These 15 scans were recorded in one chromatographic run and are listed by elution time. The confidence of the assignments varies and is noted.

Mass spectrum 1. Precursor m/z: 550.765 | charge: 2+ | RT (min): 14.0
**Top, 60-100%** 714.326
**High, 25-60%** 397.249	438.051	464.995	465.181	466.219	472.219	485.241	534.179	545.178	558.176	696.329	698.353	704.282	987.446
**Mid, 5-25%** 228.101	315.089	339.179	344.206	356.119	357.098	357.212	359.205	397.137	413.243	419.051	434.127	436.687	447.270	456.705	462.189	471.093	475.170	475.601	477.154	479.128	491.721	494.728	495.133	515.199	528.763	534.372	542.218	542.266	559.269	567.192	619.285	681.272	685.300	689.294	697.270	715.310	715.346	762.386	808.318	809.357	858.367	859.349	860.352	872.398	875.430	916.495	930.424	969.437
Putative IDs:
1. LGSFSD[Dehydrated]DLHK (prob. 0.10)
2. LGSFSDD[Dehydrated]LHK (prob. 0.10)
3. LGSFS[Dehydrated]DDLHK (prob. 0.10)
4. LGS[Dehydrated]FSDDLHK (prob. 0.05)
Annotation for the leading candidate:
  397.249 y3
  696.329 y6
  704.282 b7
  930.424 y8
  969.437 y9-H2O
  987.446 y9

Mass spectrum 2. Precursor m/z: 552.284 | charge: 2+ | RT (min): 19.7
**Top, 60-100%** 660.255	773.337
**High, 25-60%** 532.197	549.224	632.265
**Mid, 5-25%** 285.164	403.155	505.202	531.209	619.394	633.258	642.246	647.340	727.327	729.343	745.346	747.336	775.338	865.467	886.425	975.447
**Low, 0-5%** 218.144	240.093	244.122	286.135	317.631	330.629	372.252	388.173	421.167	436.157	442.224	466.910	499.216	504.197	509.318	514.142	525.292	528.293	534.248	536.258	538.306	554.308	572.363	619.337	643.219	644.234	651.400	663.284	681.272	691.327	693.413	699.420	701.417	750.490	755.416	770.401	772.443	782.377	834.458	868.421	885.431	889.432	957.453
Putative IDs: unidentified

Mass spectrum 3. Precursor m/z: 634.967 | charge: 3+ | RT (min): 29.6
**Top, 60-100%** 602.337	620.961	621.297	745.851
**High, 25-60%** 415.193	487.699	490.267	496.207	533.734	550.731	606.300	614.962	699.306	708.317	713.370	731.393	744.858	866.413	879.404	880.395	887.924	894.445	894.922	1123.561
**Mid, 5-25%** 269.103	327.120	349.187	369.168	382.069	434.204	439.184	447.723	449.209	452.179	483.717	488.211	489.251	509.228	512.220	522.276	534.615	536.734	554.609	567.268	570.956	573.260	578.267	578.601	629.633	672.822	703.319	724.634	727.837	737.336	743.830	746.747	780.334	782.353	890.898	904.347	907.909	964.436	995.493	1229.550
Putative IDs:
1. AGDK[Carbamyl]PHMQTYEIDLNK (prob. 0.30)
2. [Carbamyl]-AGDKPHMQTYEIDLNK (prob. 0.05)
Annotation for the leading candidate:
  415.193 b4
  489.251 y8-H2O²⁺
  699.306 b12-NH3²⁺
  713.370 y6-H2O
  731.393 y6
  744.858 y12²⁺
  780.334 b7
  879.404 y14-NH3²⁺
  887.924 y14²⁺
  894.445 y7
  907.909 y15-NH3²⁺
  995.493 y8
  1123.561 y9

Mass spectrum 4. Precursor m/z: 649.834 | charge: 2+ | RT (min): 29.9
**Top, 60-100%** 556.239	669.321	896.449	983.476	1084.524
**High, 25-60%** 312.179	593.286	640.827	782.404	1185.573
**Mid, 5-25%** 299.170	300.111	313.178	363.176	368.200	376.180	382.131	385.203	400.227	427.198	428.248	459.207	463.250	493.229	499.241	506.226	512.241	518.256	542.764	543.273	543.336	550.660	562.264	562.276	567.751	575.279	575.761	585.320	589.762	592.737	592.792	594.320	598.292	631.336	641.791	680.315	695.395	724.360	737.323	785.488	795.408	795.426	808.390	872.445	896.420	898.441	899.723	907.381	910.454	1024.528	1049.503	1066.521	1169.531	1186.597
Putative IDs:
1. ITTSNLIEDHR (prob. 0.99)
Monoisotopic mass: 1297.6626 Da | Matched intensity: 51% | Cleavages seen: 8 of 10
Annotation:
  382.131 internal EDH
  385.203 b4-H2O
  427.198 y3
  428.248 internal SNLI
  499.241 b5-H2O
  542.764 y9²⁺
  556.239 y4
  593.286 y10²⁺
  640.827 precursor-H2O²⁺
  669.321 y5
  782.404 y6
  896.449 y7
  983.476 y8
  1066.521 y9-H2O
  1084.524 y9
  1185.573 y10

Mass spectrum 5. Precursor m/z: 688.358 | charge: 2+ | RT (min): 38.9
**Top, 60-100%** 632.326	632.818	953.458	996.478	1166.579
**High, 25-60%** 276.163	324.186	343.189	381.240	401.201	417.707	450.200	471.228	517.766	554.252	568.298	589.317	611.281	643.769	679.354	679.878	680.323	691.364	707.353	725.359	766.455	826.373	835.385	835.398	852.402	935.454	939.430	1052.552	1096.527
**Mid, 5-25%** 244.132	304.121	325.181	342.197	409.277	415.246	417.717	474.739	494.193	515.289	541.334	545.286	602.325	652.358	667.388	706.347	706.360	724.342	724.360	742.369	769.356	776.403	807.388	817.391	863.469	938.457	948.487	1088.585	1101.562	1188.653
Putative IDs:
1. [Glu->pyro-Glu]-ELVVTQLGYDTR (prob. 0.55)
Annotation:
  276.163 y2
  324.186 b3
  417.707 y7-H2O²⁺
  517.766 y9-H2O²⁺
  554.252 y4
  611.281 y5
  652.358 b6
  679.354 precursor-H2O²⁺
  706.347 y6-H2O
  724.360 y6
  835.398 y7-NH3
  852.402 y7
  935.454 y8-H2O
  953.458 y8
  1052.552 y9

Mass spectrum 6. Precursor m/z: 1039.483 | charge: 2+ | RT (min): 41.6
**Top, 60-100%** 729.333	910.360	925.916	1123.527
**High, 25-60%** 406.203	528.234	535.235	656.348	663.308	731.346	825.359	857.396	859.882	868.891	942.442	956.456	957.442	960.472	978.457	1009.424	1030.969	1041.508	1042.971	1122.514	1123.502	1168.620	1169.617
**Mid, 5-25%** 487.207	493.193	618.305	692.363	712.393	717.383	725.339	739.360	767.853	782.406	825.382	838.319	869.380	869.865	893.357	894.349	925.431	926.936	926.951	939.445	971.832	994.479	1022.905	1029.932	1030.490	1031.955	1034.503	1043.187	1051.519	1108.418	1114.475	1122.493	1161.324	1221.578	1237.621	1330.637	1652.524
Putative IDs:
1. DILSN[Deamidated]GQQVLVC[Carbamidomethyl]SQEGSSR (prob. 0.90)
Monoisotopic mass: 2076.9746 Da | Matched intensity: 46% | Cleavages seen: 13 of 18
Annotation:
  406.203 y4
  535.235 y5
  663.308 y6
  729.333 b7
  739.360 y13²⁺
  767.853 y14²⁺
  825.382 y15²⁺
  857.396 b8
  859.882 y16-H2O²⁺
  868.891 y16²⁺
  893.357 y8-NH3
  910.360 y8
  925.431 y17²⁺
  939.445 b9-NH3
  956.456 b9
  1009.424 y9
  1030.490 precursor-H2O²⁺
  1030.969 precursor-NH3²⁺
  1051.519 b10-H2O
  1122.514 y10
  1168.620 b11
  1169.617 b11 M+1
  1221.578 y11

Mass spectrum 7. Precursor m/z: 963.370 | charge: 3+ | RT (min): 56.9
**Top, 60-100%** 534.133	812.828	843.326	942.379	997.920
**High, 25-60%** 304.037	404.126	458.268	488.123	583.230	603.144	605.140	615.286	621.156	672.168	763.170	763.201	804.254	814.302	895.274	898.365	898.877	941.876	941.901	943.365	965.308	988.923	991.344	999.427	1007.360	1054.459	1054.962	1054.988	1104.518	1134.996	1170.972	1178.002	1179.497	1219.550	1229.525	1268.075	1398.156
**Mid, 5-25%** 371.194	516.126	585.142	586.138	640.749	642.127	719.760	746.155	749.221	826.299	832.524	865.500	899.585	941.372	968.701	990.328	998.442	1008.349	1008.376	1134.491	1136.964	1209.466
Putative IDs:
1. C[Pyro-carbamidomethyl]C[Carbamidomethyl]ETSC[Carbamidomethyl]ILSLGSVC[Carbamidomethyl]NTGLC[Carbamidomethyl]C[Carbamidomethyl]HEC[Carbamidomethyl]K (prob. 0.40)
Annotation:
  304.037 b2
  516.126 b4-H2O
  534.133 b4
  603.144 b5-H2O
  621.156 b5
  719.760 y11²⁺
  763.170 b6-H2O
  812.828 y13²⁺
  941.372 y16²⁺
  988.923 y17-H2O²⁺
  997.920 y17²⁺
  1007.360 b8
  1054.459 y18²⁺
  1054.962 y18²⁺ M+1
  1134.491 y19²⁺
  1134.996 y19²⁺ M+1
  1178.002 y20²⁺

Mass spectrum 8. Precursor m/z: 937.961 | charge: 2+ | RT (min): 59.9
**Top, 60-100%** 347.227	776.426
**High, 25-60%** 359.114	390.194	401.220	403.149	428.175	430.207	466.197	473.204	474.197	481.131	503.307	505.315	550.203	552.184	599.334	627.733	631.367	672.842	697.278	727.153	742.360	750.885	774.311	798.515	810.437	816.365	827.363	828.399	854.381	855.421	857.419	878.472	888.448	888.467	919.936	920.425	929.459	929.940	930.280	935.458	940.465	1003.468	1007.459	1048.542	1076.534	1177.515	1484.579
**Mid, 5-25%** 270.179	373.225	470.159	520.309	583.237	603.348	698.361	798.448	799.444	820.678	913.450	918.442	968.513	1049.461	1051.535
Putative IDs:
1. NEN[Deamidated]LQNLLC[Carbamidomethyl]GSGAGVISK (prob. 0.45)
2. N[Deamidated]ENLQNLLC[Carbamidomethyl]GSGAGVISK (prob. 0.15)
Annotation for the leading candidate:
  347.227 y3
  359.114 b3
  503.307 y5
  583.237 b5-NH3
  631.367 y7
  697.278 b6-NH3
  918.442 y10-NH3
  929.459 precursor-NH3²⁺
  935.458 y10
  940.465 b8
  1048.542 y11

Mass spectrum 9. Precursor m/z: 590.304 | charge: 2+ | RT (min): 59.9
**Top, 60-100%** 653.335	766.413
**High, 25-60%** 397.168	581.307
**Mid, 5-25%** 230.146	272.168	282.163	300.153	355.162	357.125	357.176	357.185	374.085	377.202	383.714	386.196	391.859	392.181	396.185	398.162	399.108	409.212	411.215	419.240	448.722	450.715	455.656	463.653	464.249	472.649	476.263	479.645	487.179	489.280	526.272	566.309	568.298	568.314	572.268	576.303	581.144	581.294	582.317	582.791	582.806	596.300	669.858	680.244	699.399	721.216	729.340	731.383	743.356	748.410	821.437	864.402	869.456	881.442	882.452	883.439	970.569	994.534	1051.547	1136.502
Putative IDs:
1. QGLDLSFFPR (prob. 0.99)
Monoisotopic mass: 1178.6084 Da | Matched intensity: 49% | Cleavages seen: 8 of 9
Annotation:
  272.168 y2
  383.714 y6²⁺
  396.185 b4-H2O
  397.168 b4-NH3
  419.240 y3
  526.272 y9²⁺
  566.309 y4
  581.307 precursor-H2O²⁺
  596.300 b6-H2O
  653.335 y5
  743.356 b7-H2O
  748.410 y6-H2O
  766.413 y6
  864.402 y7-NH3
  881.442 y7
  994.534 y8
  1051.547 y9

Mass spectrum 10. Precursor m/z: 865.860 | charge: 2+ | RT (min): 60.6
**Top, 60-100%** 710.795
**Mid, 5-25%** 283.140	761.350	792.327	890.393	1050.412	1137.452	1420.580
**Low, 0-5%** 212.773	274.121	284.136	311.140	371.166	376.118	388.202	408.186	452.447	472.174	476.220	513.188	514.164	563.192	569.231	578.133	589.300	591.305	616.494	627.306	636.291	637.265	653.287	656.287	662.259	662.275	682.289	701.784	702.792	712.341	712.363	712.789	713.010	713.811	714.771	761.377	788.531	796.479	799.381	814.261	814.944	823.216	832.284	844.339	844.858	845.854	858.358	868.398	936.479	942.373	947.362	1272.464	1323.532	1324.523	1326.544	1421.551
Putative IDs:
1. FYPWSC[Carbamidomethyl]EGDIWDR (prob. 0.99)
Monoisotopic mass: 1729.7195 Da | Matched intensity: 70% | Cleavages seen: 9 of 12
Annotation:
  283.140 a2
  284.136 internal PW
  311.140 b2
  371.166 internal PWS
  408.186 b3
  476.220 y3
  569.231 y9²⁺
  589.300 y4
  662.275 y10²⁺
  701.784 y11-H2O²⁺
  710.795 y11²⁺
  761.350 y6
  792.327 y12²⁺
  890.393 y7
  1050.412 y8
  1137.452 y9
  1323.532 y10
  1420.580 y11

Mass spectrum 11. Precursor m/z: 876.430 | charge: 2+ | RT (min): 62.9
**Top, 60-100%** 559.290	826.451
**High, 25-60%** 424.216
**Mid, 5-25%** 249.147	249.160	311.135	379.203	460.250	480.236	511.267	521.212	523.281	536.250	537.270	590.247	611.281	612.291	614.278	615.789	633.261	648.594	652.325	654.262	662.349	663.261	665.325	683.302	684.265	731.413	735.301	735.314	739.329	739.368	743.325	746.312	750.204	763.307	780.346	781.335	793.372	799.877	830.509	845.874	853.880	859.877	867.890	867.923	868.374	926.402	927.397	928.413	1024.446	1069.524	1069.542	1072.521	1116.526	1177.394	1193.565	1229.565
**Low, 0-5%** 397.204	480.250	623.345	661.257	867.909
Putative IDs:
1. LYFVC[Carbamidomethyl]NEPGLPWTR (prob. 0.70)
Annotation:
  249.160 a2
  311.135 internal YF
  397.204 internal EPGL
  424.216 b3
  521.212 internal FVC[Carbamidomethyl]N
  523.281 b4
  559.290 y4
  665.325 b5-H2O
  780.346 b6-NH3
  826.451 y7
  867.923 precursor-NH3²⁺
  926.402 b7
  1069.542 y9
  1193.565 b10
  1229.565 y10

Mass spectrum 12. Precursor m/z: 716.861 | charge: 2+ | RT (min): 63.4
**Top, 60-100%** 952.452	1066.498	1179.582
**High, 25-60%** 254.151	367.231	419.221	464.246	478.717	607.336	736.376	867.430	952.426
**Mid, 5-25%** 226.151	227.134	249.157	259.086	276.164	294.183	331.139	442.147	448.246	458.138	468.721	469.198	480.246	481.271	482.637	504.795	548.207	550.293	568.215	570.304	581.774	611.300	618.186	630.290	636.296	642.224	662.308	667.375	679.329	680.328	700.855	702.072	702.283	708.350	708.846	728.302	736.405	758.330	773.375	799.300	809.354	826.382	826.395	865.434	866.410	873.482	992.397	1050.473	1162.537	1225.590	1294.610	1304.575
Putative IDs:
1. [Delta:H(2)C(2)]-INLNSEEEALFK (prob. 0.80)
Annotation:
  226.151 a2
  254.151 b2
  294.183 y2
  367.231 b3
  464.246 b4-NH3
  481.271 b4
  550.293 b5-H2O
  581.774 y10-NH3²⁺
  607.336 y5
  679.329 b6-H2O
  680.328 b6-NH3
  708.350 precursor-NH3²⁺
  708.846 precursor-NH3²⁺ M+1
  736.376 y6
  809.354 b7-NH3
  826.395 b7
  865.434 y7
  952.452 y8
  1066.498 y9
  1162.537 y10-NH3
  1179.582 y10

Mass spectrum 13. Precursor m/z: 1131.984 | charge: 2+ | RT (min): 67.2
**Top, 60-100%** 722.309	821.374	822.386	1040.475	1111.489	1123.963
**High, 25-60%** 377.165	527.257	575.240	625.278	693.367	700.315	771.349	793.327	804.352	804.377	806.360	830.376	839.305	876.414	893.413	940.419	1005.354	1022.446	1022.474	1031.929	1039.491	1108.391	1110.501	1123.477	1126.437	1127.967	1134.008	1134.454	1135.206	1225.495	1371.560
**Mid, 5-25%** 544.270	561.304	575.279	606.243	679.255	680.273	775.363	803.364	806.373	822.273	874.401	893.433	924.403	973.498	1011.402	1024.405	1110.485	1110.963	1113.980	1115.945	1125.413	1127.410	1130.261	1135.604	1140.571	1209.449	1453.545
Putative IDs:
1. TVMENFVAFVDK[Carbamyl]C[Carbamidomethyl]C[Carbamidomethyl]AADDK (prob. 0.80)
2. TVMENFVAFVDKC[Carbamidomethyl]C[Carbamidomethyl]AADDK[Carbamyl] (prob. 0.10)
Annotation for the leading candidate:
  377.165 y3
  575.240 b5
  679.255 y6
  722.309 b6
  771.349 y13²⁺
  803.364 b7-H2O
  804.352 b7-NH3
  821.374 b7
  822.273 y7-NH3
  839.305 y7
  874.401 b8-H2O
  1022.474 b9-NH3
  1031.929 y17²⁺
  1039.491 b9
  1108.391 y9-NH3
  1123.477 precursor-NH3²⁺
  1125.413 y9
  1371.560 y11

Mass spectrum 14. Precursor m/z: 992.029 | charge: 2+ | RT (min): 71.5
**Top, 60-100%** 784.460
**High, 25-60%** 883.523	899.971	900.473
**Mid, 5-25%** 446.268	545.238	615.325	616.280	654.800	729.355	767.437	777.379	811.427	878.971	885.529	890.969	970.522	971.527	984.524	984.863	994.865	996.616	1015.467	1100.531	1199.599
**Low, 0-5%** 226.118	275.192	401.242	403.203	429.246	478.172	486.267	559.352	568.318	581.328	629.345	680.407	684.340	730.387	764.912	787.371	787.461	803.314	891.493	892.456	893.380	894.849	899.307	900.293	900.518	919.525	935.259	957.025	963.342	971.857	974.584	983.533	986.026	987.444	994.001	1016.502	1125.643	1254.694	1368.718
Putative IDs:
1. ALPFWNEEIVPQIK[Carbamyl]AGK (prob. 0.50)
2. ALPFWNEEIVPQIKAGK[Carbamyl] (prob. 0.40)
Annotation for the leading candidate:
  226.118 internal PQ
  429.246 b4
  446.268 y4
  559.352 y5
  615.325 b5
  767.437 y7-NH3
  784.460 y7
  883.523 y8
  890.969 y15-H2O²⁺
  899.971 y15²⁺
  900.473 y15²⁺ M+1
  987.444 b8
  996.616 y9
  1100.531 b9
  1125.643 y10
  1199.599 b10
  1254.694 y11

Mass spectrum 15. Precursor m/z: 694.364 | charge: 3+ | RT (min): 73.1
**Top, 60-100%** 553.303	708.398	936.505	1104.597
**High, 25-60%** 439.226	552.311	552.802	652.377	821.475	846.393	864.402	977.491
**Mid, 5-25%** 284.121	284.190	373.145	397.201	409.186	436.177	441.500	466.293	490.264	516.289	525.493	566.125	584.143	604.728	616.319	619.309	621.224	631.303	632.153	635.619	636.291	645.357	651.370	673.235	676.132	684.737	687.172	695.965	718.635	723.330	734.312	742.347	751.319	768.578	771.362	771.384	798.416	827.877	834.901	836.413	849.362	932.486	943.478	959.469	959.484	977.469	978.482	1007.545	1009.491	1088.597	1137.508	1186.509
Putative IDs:
1. IIGSSGFDSIPADLGVIYTR (prob. 0.75)
2. IIGSSGFDSIPADLGVLYTR (prob. 0.15)
Annotation for the leading candidate:
  284.121 internal PAD
  439.226 y3
  552.311 y4
  552.802 y10²⁺
  708.398 y6
  821.475 y7
  836.413 a9
  846.393 b9-H2O
  864.402 b9
  936.505 y8
  959.484 b10-H2O
  977.491 b10
  1007.545 y9
  1104.597 y10

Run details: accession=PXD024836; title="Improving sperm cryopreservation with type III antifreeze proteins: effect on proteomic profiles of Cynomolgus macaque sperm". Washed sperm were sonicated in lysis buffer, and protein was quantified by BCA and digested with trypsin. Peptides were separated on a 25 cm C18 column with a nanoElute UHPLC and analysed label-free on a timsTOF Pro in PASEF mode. Peptides were generated by digestion with trypsin. The peptides were measured on timsTOF Pro.